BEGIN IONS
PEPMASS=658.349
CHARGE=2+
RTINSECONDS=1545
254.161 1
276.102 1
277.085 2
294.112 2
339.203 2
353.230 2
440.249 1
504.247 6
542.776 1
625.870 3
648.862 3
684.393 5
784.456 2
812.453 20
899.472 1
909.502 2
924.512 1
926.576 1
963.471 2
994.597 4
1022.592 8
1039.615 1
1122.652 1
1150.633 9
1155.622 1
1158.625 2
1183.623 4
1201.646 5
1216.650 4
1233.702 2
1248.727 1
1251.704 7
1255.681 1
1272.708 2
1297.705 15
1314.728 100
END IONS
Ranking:
- VPRPPHQPLQM(ox) | 99%
Modifications: oxidation on M11; Formula: C58H94N18O15S; Calculated monoisotopic mass: 1314.6867 Da; Matched intensity: 27%; Protein's organism: Homo sapiens; Order not shown by the fragments: V1-R3, P4-H6, Q10-M11
Ions assigned: 294.112 y2 | 504.247 y4 | 963.471 y8 | 353.230 b3 | 684.393 b6 | 812.453 b7 | 909.502 b8 | 1022.592 b9 | 276.102 y2-H2O | 277.085 y2-NH3 | 440.249 y4-CH4SO | 899.472 y8-CH4SO | 784.456 a7 | 994.597 a9 | 339.203 int. QPL

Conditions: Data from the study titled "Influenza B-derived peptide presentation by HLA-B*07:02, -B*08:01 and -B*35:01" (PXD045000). Derived from Homo sapiens. The study identifies influenza B virus peptides presented by HLA-B*07:02, -B*08:01 and -B*35:01, using C1R B-lymphoblastoid cells transfected with each allele, infected with influenza B or left uninfected, and profiling HLA class I immunopeptidomes. This deposit holds the uninfected C1R.B*07:02 and C1R.B*35:01 samples, each split into 9 peptide fraction pools. Experimental condition: strain: C1R.B*07:02; material: B-lymphoblastoid cells; genotype: transfected with HLA-B*07:02; treatment: uninfected; extract: HLA class I peptides immunopurified with W6/32 antibody; fraction: pool 4. Prep note: protease digestion skipped. Mass spectrometer used: Q Exactive.